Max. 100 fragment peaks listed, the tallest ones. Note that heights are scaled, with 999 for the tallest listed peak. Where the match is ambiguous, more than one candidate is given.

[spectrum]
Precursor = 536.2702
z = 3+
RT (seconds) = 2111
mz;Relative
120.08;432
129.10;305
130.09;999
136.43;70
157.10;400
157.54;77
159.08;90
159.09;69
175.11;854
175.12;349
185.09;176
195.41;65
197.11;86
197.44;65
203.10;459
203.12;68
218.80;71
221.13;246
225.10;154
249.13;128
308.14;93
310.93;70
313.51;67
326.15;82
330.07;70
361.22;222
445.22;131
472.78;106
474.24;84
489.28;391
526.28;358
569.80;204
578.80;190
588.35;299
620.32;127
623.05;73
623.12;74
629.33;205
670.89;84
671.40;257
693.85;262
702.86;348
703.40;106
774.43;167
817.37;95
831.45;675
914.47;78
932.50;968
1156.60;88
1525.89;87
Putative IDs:
1. TTFTSHTGWVQSVR: 99%
Formula: C71H107N21O22 | Mass error: -0.7 ppm | Matched intensity: 69% | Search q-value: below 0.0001 | Source protein: Ribosome biogenesis protein WDR12 homolog (LOC113498561, A0A7E5W1M2) | Taxon: Trichoplusia ni | Neutral mass: 1605.789 Da | Residues the ladder does not order: S5-H6, S12-V13
Fragment ions:
y8: 932.50
a2: 175.11
y7: 831.45
b2: 203.10
F immonium: 120.08
y4: 489.28
y9-H2O²⁺: 526.28
y1: 175.12
y12²⁺: 702.86
y5: 588.35
y12-H2O²⁺: 693.85
int TF-CO: 221.13
y3: 361.22
y11²⁺: 629.33
y10-H2O²⁺: 569.80
y10²⁺: 578.80
b2-H2O: 185.09
y6: 774.43
int SH: 225.10
int TF: 249.13
y11-H2O²⁺: 620.32
int TSH-H2O: 308.14
int TG: 159.08
y10: 1156.60
int SH-CO: 197.11
int TSH: 326.15
W immonium: 159.09

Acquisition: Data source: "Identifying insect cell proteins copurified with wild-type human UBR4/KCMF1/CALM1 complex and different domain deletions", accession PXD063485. Derived from Trichoplusia ni. Human UBR4/KCMF1/CALM1 E4 ubiquitin ligase complexes (wild type and deletions of the KCMF1 ZZ-DZB domain, the UBR4 BS2 domain or the UBR4 UBL domain) were purified from insect cells. LC-MS identified insect proteins that copurify with the complexes, looking for proteins lost on domain deletion. Digests with three proteases were used to map the native N-termini of the copurified proteins. Each run is a combined search result covering several complex variants. Experimental condition: strain: High Five cells; material: purified recombinant human UBR4/KCMF1/CALM1 complex with copurified insect proteins; extract: HisTrap affinity and size-exclusion purification. The sample was digested using trypsin. Instrument and fragmentation method: Orbitrap Exploris 480, HCD.